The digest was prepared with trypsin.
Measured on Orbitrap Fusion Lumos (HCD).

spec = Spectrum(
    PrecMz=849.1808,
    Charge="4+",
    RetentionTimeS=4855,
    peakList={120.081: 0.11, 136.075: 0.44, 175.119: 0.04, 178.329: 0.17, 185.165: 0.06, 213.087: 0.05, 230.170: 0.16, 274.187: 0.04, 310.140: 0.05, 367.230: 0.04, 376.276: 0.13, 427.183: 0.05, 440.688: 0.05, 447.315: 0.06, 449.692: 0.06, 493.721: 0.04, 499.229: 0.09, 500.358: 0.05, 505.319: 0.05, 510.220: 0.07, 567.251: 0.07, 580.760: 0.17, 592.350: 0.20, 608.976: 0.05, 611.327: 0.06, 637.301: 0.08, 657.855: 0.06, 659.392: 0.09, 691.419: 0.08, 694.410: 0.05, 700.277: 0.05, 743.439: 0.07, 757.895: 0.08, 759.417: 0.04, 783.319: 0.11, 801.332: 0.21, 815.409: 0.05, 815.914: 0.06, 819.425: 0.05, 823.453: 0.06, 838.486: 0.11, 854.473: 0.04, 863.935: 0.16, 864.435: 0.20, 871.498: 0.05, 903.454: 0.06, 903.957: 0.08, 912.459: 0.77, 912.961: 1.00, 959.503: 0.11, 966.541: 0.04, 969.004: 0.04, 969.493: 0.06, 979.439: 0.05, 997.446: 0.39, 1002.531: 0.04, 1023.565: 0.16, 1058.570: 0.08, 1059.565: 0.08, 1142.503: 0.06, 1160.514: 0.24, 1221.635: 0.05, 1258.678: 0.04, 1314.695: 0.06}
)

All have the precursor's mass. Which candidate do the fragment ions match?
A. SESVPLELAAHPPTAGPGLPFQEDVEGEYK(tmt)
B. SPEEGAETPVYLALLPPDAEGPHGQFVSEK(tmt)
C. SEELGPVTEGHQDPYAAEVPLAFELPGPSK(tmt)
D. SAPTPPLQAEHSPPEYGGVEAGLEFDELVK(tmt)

Candidate B. b and y ions that find a matching peak: 2 for A, 18 for B, 1 for C and 1 for D.

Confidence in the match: near certain, 98%
Fragment annotation:
120.081: Imm-F
136.075: Imm-Y
213.087: internal PD
230.170: cleaved tag
310.140: internal PPD
376.276: y1
505.319: y2
510.220: internal PPDAE
592.350: y3
657.855: y10++
691.419: y4
700.277: b7
757.895: y12++
783.319: b8-H2O
801.332: b8
815.409: y13++
815.914: y13++ M+1
838.486: y5
863.935: y14++
864.435: y14++ M+1
903.454: y15-H2O++
903.957: y15-NH3++
912.459: y15++
912.961: y15++ M+1
966.541: y6
969.004: y16++
979.439: b10-H2O
997.446: b10
1023.565: y7
1142.503: b11-H2O
1160.514: b11
1314.695: y10